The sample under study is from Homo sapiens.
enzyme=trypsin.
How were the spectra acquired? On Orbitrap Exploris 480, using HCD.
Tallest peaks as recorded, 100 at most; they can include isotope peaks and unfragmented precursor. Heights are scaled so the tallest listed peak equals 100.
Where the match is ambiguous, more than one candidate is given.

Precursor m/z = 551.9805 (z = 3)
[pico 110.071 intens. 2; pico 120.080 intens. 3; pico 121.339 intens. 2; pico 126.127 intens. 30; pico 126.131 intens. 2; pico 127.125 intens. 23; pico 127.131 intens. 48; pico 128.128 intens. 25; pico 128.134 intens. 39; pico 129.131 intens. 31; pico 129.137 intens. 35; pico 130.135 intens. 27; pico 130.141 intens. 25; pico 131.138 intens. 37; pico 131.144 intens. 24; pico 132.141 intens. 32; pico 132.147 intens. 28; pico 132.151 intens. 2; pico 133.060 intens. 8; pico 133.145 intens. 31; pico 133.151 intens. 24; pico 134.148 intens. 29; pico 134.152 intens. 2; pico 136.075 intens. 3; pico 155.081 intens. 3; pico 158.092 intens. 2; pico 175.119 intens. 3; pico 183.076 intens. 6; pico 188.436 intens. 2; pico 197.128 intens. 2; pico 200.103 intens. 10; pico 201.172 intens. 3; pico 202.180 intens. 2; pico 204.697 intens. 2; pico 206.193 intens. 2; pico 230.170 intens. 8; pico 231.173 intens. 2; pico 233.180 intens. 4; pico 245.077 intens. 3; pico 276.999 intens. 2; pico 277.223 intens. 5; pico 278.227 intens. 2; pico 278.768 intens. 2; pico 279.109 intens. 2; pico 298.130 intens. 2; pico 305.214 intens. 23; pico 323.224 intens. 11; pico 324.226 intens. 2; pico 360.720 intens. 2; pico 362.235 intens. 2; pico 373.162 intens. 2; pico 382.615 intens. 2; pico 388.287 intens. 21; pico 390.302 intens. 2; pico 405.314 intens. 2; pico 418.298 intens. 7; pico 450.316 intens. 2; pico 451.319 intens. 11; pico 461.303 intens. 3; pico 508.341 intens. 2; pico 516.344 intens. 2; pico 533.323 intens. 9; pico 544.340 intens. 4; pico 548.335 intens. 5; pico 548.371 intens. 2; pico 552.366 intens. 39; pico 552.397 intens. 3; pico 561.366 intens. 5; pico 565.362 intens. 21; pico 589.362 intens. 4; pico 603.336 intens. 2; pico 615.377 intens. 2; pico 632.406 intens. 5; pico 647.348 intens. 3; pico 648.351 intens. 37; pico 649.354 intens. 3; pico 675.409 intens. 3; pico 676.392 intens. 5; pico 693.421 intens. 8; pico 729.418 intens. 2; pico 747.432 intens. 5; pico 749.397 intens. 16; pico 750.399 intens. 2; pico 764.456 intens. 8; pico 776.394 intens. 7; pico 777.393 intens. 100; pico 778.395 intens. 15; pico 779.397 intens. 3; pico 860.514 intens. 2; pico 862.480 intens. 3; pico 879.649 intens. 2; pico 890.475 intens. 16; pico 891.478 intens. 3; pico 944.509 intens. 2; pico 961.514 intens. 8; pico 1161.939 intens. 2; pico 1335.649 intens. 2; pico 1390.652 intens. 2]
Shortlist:
1. (tmtpro)-LDDEIAQK(tmtpro)N: 0.99
PTMs: a TMTpro tag on the N-terminus and a TMTpro tag on K8 | Formula: C59[13C]14H122N14[15N]4O24 | Explained intensity: 79% | Order not fixed by the main ion series: K8-N9
Interpreted peaks:
565.362 → y2
693.421 → y3
764.456 → y4
418.298 → b1
533.323 → b2
648.351 → b3
777.393 → b4
890.475 → b5
961.514 → b6
548.335 → y2-NH3
675.409 → y3-H2O
676.392 → y3-NH3
747.432 → y4-NH3
860.514 → y5-NH3
390.302 → a1
749.397 → a4
862.480 → a5
200.103 → internal AQ
245.077 → internal DE
561.366 → internal QK(tmtpro)
632.406 → internal AQK(tmtpro)
305.214 → cleaved tag
126.127 → tag reporter
126.131 → tag reporter
127.125 → tag reporter
127.131 → tag reporter
128.128 → tag reporter
128.134 → tag reporter
129.131 → tag reporter
129.137 → tag reporter
130.135 → tag reporter
130.141 → tag reporter
131.138 → tag reporter
131.144 → tag reporter
132.141 → tag reporter
132.147 → tag reporter
132.151 → tag reporter
133.145 → tag reporter
133.151 → tag reporter
134.148 → tag reporter
134.152 → tag reporter
649.354 → b3 M+1
750.399 → a4 M+1
778.395 → b4 M+1
779.397 → b4 M+2
891.478 → b5 M+1